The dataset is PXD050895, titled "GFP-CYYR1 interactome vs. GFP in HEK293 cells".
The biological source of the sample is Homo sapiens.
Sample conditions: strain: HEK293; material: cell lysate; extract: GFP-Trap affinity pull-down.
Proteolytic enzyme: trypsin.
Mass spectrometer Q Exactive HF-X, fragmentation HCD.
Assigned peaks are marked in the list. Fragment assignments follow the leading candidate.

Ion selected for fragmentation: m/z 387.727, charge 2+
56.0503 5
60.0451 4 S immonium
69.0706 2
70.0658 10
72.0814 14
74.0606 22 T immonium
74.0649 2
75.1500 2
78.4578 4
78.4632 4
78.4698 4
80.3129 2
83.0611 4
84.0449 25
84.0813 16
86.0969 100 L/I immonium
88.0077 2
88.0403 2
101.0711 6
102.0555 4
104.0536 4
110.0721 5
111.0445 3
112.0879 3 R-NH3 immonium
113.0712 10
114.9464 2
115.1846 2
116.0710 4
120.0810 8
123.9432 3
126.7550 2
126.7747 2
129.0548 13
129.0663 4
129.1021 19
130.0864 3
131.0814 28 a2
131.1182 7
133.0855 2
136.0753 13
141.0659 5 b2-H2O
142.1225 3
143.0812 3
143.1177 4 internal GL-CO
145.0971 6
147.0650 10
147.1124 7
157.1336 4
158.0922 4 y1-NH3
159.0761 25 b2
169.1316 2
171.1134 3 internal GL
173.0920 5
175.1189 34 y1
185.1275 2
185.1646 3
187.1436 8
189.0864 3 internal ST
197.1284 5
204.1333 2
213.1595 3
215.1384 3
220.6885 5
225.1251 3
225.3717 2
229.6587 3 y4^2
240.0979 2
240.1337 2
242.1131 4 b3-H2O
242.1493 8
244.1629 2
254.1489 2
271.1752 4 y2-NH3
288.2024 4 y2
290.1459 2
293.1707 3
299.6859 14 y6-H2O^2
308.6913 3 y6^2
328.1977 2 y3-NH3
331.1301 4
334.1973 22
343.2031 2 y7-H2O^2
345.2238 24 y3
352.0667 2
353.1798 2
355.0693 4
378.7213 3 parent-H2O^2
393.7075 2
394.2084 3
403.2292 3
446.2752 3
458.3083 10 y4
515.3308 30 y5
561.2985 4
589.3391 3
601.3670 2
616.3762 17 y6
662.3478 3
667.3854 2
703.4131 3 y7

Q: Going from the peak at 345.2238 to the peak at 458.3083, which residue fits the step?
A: The match is leucine or isoleucine (L/I): gap 113.0845, residue mass 113.0841.

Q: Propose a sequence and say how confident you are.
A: ASTGLGIR
Confidence: 0.99

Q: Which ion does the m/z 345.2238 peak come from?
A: m/z 345.2238 is y3: the last 3 residues (GIR), charge 1+.